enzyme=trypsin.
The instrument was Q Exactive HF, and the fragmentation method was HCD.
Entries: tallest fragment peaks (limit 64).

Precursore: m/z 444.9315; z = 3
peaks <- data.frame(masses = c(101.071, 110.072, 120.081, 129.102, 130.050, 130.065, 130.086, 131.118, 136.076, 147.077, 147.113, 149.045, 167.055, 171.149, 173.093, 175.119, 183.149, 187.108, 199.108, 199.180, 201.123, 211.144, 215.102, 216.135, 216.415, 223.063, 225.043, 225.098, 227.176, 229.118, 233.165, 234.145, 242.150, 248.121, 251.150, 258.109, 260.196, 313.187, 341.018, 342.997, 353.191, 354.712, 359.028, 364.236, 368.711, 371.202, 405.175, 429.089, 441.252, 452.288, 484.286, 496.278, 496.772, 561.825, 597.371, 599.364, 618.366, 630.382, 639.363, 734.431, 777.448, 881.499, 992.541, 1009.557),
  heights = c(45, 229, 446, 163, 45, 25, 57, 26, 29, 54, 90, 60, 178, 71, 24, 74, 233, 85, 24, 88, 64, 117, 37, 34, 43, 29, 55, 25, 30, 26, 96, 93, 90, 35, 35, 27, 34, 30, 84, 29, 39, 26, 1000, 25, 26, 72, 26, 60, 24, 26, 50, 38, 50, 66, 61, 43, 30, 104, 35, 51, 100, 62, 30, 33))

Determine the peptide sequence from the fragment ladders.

The precursor m/z of 444.9315 at charge 3+ translates to a neutral mass of 1331.773 Da.

y series, reading in from the C-terminus, initial value water plus a proton (19.018):
y1 147.113: +128.095 = K
y2 234.145: +87.032 = S
y3 371.202: +137.057 = H
y4 484.286: +113.084 = L/I
y5 597.371: +113.085 = L/I
y6 734.431: +137.060 = H
y7 881.499: +147.068 = F
y8 1009.557: +128.058 = Q
The whole peptide (MH+) lies 323.22 above the last y ion, matching an unresolved gap

For the b series, read from the N-terminus and start from a proton (1.007):
b2 211.144: +210.137 = tentatively L/I + P, order unknown
b4 452.288: +241.144 = tentatively L/I + Q, order unknown

b 211.144 plus y 1009.557 differs from the neutral mass plus two protons by 113.09 = L/I

Reading, N- to C-terminus: <210.137>LQFHLLHSK (unresolved stretches are given as masses). I and L are not distinguished.

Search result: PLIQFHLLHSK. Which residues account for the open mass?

- PL: calculated 210.137, observed 210.137
Whole peptide: calculated 1331.771 Da, measured 1331.773.

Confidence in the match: secure, 99%
Peak identities: imm. Q 101.071, imm. H 110.072, imm. F 120.081, y(1)-H2O 129.102, y(1)-NH3 130.086, y(1) 147.113, a(2) 183.149, b(2) 211.144, y(2)-H2O 216.135, y(2) 234.145, y(3)-H2O 353.191, int(HLL) 364.236, b(6)++ 368.711, y(3) 371.202, y(7)++ 441.252, b(4) 452.288, y(4) 484.286, y(8)-H2O++ 496.278, y(8)-NH3++ 496.772, y(9)++ 561.825, y(5) 597.371, y(10)++ 618.366, y(6) 734.431, y(7) 881.499, y(8)-NH3 992.541, y(8) 1009.557